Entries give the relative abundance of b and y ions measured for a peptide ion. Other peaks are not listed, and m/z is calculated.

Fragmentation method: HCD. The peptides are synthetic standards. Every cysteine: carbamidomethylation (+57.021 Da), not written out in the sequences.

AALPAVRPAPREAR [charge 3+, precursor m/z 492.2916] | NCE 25
    610.355(100) <y11^2>
    615.359(31) <b12^2>
    246.156(17) <y2>
    256.166(10) <b3>
    666.897(9) <y12^2>
    143.081(8) <b2>
    175.119(3) <y1>
    702.415(3) <y13^2>
    398.725(2) <y7^2>
    650.878(2) <b13^2>
    550.838(2) <b11^2>
    679.425(2) <b7>
    526.310(1) <y9^2>
    424.255(1) <b5>
    424.261(1) <b9^2>
    375.199(1) <y3>

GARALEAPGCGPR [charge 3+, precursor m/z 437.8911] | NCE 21
    322.153(100) <y6^2>
    669.368(54) <b7>
    643.298(51) <y6>
    598.331(25) <b6>
    546.245(18) <y5>
    335.188(12) <b7^2>
    357.671(9) <y7^2>
    412.225(5) <b9^2>
    383.714(5) <b8^2>
    329.193(4) <y3>
    299.669(4) <b6^2>
    469.288(4) <b5>
    489.224(4) <y4>
    714.335(4) <y7>
    823.442(2) <b9>
    245.116(2) <y4^2>
    356.204(1) <b4>
    175.119(1) <y1>
    272.172(1) <y2>
    235.148(1) <b5^2>
    129.066(1) <b2>
    285.167(1) <b3>

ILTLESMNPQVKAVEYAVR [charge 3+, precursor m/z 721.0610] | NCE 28
    968.004(100) <y17^2>
    860.938(68) <y15^2>
    796.417(53) <y14^2>
    917.480(39) <y16^2>
    227.175(34) <b2>
    328.223(17) <b3>
    630.359(15) <y11^2>
    1024.546(13) <y18^2>
    752.901(10) <y13^2>
    175.119(10) <y1>
    687.380(8) <y12^2>
    508.288(7) <y4>
    1259.711(6) <y11>
    807.436(4) <y7>
    468.269(3) <y8^2>
    637.330(3) <y5>

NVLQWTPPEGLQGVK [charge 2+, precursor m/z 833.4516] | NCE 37
    924.515(100) <y9>
    214.119(44) <b2>
    827.462(22) <y8>
    327.203(19) <b3>
    1025.563(17) <y10>
    601.367(12) <y6>
    414.235(8) <y8^2>
    431.261(7) <y4>
    462.761(6) <y9^2>
    455.261(6) <b4>
    303.203(5) <y3>
    1211.642(4) <y11>
    147.113(4) <y1>
    544.345(3) <y5>
    730.409(3) <y7>
    641.341(2) <b5>
    742.388(2) <b6>
    1339.700(1) <y12>
    1452.785(1) <y13>

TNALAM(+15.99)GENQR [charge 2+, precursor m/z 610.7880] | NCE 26
    821.357(100) <y7>
    287.135(73) <b3>
    750.320(47) <y6>
    216.098(40) <b2>
    603.284(37) <y5>
    934.441(37) <y8>
    1005.478(27) <y9>
    503.243(18) <y9^2>
    400.219(17) <b4>
    417.220(10) <y3>
    471.256(10) <b5>
    411.182(7) <y7^2>
    467.724(6) <y8^2>
    618.292(6) <b6>
    546.263(4) <y4>
    560.264(4) <y10^2>
    303.178(4) <y2>
    175.119(4) <y1>
    804.356(4) <b8>
    375.664(2) <y6^2>
    918.399(1) <b9>
    1046.457(1) <b10>
    1119.521(1) <y10>
    675.313(1) <b7>

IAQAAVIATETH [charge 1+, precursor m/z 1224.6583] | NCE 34
    554.330(100) <b6>
    455.261(86) <b5>
    558.252(63) <y5>
    257.124(60) <y2>
    156.077(60) <y1>
    313.187(53) <b3>
    487.215(47) <y4>
    671.336(44) <y6>
    384.224(37) <b4>
    667.414(19) <b7>
    386.167(18) <y3>
    770.404(15) <y7>
    185.128(13) <b2>
    738.451(10) <b8>
    841.441(9) <y8>
    912.479(7) <y9>

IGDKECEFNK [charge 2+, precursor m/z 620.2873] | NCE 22
    563.745(100) <y9^2>
    535.235(50) <y8^2>
    477.721(38) <y7^2>
    826.340(35) <y6>
    697.297(30) <y5>
    832.351(29) <b7>
    979.419(28) <b8>
    1093.462(28) <b9>
    147.113(27) <y1>
    261.156(26) <y2>
    408.224(25) <y3>
    543.277(19) <b5>
    414.235(18) <b4>
    1126.483(12) <y9>
    286.140(12) <b3>
    954.435(10) <y7>
    547.235(8) <b9^2>
    703.308(8) <b6>
    1069.462(7) <y8>
    537.267(4) <y4>
    171.113(4) <b2>
    490.213(3) <b8^2>

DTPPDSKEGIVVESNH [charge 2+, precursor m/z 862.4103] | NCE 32
    754.373(100) <y14^2>
    156.077(36) <y1>
    705.847(13) <y13^2>
    357.152(11) <y3>
    585.263(9) <y5>
    486.194(9) <y4>
    684.331(8) <y6>
    684.338(8) <b13^2>
    270.120(8) <y2>
    804.897(7) <y15^2>
    854.437(5) <y8>
    1198.606(5) <y11>
    1410.686(5) <y13>
    983.479(4) <y9>
    217.082(3) <b2>
    1111.574(3) <y10>
    1040.490(3) <b10>
    1238.626(2) <b12>
    1139.558(2) <b11>
    797.415(2) <y7>
    599.807(2) <y11^2>
    613.246(2) <b6>
    870.384(2) <b8>
    619.817(2) <b12^2>

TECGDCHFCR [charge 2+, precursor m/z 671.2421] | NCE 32
    556.197(100) <y8^2>
    951.356(67) <y7>
    1111.387(65) <y8>
    779.308(33) <y5>
    335.150(29) <y2>
    482.218(29) <y3>
    231.098(28) <b2>
    619.277(26) <y4>
    620.718(17) <y9^2>
    894.335(14) <y6>
    175.119(14) <y1>
    390.157(9) <y5^2>
    476.182(6) <y7^2>
    391.128(6) <b3>

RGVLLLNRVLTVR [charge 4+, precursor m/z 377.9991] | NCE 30
    485.811(100) <y8^2>
    426.282(49) <b4>
    542.353(41) <y9^2>
    429.269(37) <y7^2>
    313.198(33) <b3>
    175.119(16) <y1>
    539.366(15) <b5>
    375.235(5) <y3>
    488.319(5) <y4>
    587.388(4) <y5>
    461.801(3) <b8^2>
    214.130(3) <b2>
    274.187(3) <y2>
    372.248(1) <y6^2>

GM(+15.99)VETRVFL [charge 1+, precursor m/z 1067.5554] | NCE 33
    635.388(100) <y5>
    534.340(26) <y4>
    863.499(12) <y7>
    690.324(8) <b6>
    279.170(7) <y2>
    433.175(7) <b4>
    304.133(7) <b3>
    205.064(6) <b2>

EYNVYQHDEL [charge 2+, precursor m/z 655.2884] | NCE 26
    804.352(100) <y6>
    1017.464(39) <y8>
    513.230(30) <y4>
    407.156(23) <b3>
    903.421(21) <y7>
    641.289(17) <y5>
    293.113(16) <b2>
    506.225(9) <b4>
    132.102(8) <y1>
    1178.475(4) <b9>
    589.741(3) <b9^2>
    590.767(3) <y9^2>
    509.235(3) <y8^2>
    1049.432(2) <b8>
    669.288(2) <b5>
    1180.527(1) <y9>
    452.214(1) <y7^2>
    934.405(1) <b7>
    376.171(1) <y3>
    797.346(1) <b6>
    261.145(1) <y2>
    525.220(1) <b8^2>
    402.680(1) <y6^2>

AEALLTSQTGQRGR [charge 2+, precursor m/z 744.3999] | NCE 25
    644.360(100) <y12^2>
    272.124(14) <b3>
    385.208(13) <b4>
    232.140(11) <y2>
    175.119(9) <y1>
    1256.659(8) <b12>
    498.292(8) <b5>
    552.299(7) <y10^2>
    657.344(7) <b13^2>
    990.508(6) <y9>
    599.340(6) <b6>
    686.372(4) <b7>
    1103.592(4) <y10>
    573.322(4) <y5>
    1313.681(4) <b13>
    814.430(4) <b8>
    608.841(4) <y11^2>